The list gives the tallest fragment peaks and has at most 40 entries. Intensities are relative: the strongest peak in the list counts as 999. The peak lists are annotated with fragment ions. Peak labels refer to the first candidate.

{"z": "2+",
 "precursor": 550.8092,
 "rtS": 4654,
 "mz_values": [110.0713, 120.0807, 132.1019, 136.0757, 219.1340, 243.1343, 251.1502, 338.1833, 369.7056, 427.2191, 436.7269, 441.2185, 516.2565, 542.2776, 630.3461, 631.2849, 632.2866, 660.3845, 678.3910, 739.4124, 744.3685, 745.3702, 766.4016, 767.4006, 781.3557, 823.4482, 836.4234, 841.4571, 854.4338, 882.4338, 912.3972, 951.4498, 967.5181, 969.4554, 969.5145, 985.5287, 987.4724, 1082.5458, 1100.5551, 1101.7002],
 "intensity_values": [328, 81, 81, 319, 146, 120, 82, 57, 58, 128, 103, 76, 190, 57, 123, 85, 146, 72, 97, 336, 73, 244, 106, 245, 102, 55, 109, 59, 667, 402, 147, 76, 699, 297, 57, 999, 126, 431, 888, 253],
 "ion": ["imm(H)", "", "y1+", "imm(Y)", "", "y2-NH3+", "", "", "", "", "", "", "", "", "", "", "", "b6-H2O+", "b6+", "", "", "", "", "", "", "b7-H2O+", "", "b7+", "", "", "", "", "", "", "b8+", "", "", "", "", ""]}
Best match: ILHNLSYQL
ID confidence: 90%
Other candidates: none
Mods: none
Calculated monoisotopic mass: 1099.6026 Da
Precursor mass error: +1.1 ppm
Source protein: Plakophilin-2 (PKP2, Q99959)
Protein positions: 610-618
Order not fixed by the main ion series: I1-S6

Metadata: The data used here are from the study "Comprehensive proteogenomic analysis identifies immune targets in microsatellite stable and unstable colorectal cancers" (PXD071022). Organism: Homo sapiens. Sample details: material: primary tumor tissue (rectum); clinical group: rectum adenocarcinoma; extract: HLA class I peptides (W6/32 immunoprecipitation). Note that the peptides were measured with no protease digestion. Acquired on Orbitrap Ascend.